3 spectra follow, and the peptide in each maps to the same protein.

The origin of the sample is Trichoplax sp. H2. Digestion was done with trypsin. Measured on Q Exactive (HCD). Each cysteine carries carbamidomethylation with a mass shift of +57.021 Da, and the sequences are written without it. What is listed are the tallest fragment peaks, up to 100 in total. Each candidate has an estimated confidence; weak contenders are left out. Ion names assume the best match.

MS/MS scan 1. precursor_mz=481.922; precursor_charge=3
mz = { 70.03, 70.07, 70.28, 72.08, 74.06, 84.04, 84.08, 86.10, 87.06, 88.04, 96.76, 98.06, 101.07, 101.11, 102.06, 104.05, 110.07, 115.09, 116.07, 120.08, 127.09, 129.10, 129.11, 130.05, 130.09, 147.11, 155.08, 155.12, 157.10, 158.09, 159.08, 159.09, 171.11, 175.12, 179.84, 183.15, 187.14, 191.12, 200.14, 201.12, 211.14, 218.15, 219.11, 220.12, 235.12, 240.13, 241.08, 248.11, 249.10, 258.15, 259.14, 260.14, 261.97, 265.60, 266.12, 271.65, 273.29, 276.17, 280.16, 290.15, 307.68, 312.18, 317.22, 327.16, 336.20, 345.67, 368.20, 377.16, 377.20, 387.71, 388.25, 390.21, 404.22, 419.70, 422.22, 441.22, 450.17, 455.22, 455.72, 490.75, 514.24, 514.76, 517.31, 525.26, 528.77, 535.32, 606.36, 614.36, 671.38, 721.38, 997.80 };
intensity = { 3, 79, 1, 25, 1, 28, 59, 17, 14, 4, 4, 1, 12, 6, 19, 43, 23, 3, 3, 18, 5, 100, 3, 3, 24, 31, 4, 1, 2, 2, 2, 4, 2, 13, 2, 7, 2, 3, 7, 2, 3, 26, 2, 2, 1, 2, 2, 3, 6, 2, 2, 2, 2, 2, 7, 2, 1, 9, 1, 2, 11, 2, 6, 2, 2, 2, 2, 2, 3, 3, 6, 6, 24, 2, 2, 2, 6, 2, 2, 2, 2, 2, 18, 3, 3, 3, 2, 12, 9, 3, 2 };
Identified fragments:
y1 +K 147.11
y1++ 74.06
y2 +A 218.15
y3 +V 317.22
y4 +A 388.25
y5 +F 535.32
y6 +A 606.36
b2 +MK 260.14
b4 +QH 525.26
b5++ +Q 327.16
b7++ +AN 419.70
b8++ +A 455.22
y1-H2O 129.10
y1-NH3 130.09
y2-H2O 200.14
y2-NH3 201.12
y8-NH3++ 387.71
internal-AFA 290.15
immonium V 72.08
immonium Q-NH3 84.04
immonium K-NH3 84.08
immonium N 87.06
immonium Q 101.07
immonium K 101.11
immonium M 104.05
immonium H 110.07
immonium F 120.08
b8++ isotope 455.72
Candidates, best first: {"MKQHQANAFAVAK": "secure"}
Apparently also in the isolation window: NNREEEGPLQTR [z=3] - y1 175.12, y2 276.17, y3 404.22, b4 514.24, y4 517.31, y5 614.36, y6 671.38

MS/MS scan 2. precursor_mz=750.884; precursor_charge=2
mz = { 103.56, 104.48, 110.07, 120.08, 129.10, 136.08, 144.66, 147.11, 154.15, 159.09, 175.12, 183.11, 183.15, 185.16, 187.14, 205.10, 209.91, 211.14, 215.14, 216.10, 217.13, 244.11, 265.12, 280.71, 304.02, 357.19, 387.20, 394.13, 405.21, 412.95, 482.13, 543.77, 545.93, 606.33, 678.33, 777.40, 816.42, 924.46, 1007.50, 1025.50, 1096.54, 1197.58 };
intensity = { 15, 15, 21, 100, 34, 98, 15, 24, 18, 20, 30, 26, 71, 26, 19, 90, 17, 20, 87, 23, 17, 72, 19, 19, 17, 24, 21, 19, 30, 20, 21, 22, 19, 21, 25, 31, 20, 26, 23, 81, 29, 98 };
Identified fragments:
y1 +K 147.11
y6 678.33
y7 +V 777.40
y8 +F 924.46
y9 +T 1025.50
y10 +A 1096.54
y11 +T 1197.58
b2 +FG 205.10
b4 +VT 405.21
y1-H2O 129.10
y9-H2O 1007.50
b4-H2O 387.20
immonium F 120.08
Candidates, best first: {"FGVTATFVDTSDLK": "secure"}

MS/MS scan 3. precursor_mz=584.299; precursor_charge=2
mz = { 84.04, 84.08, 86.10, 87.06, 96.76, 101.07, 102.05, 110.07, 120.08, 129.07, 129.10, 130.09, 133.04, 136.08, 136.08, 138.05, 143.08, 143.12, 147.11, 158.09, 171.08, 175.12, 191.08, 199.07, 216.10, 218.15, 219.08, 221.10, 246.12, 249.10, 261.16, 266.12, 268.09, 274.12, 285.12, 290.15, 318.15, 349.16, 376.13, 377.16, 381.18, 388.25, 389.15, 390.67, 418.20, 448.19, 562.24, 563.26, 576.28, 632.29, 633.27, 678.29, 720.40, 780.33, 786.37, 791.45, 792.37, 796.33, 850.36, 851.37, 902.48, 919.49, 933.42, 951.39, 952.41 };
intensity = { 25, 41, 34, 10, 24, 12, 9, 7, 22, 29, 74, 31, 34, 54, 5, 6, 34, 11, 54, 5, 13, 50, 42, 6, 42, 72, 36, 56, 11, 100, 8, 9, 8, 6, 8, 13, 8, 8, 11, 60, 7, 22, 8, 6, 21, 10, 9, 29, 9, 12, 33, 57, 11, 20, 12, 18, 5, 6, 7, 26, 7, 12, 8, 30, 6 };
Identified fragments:
y1 +K 147.11
y2 +A 218.15
y4 +AV 388.25
y7 +NAF 720.40
y8 +A 791.45
y9 +Q 919.49
b2 +(pyro)-QH 249.10
b3 +Q 377.16
b4 +A 448.19
b5 +N 562.24
b6 +A 633.27
b7++ +F 390.67
b8 +A 851.37
y1-H2O 129.10
y1-NH3 130.09
y9-NH3 902.48
b9-NH3 933.42
a1 84.04
a2 221.10
a3 349.16
internal-HQ 266.12
immonium K-NH3 84.08
immonium N 87.06
immonium Q 101.07
immonium H 110.07
immonium F 120.08
Candidates, best first: {"(pyro)-QHQANAFAVAK": "secure"}
Apparently also in the isolation window: TNCIDCLDR [z=2] - y1 175.12, b2 216.10, y2 290.15, b3 376.13, y4 563.26, y5 678.29, y7 951.39

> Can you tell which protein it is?
cystathionine gamma-lyase (TRIADDRAFT_36312, B3S3W7, Trichoplax adhaerens).

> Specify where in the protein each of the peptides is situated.
FGVTATFVDTSDLK (117-130), MKQHQANAFAVAK (255-267), QHQANAFAVAK (257-267).

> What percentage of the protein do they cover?
7% coverage, from 27 of 390 residues.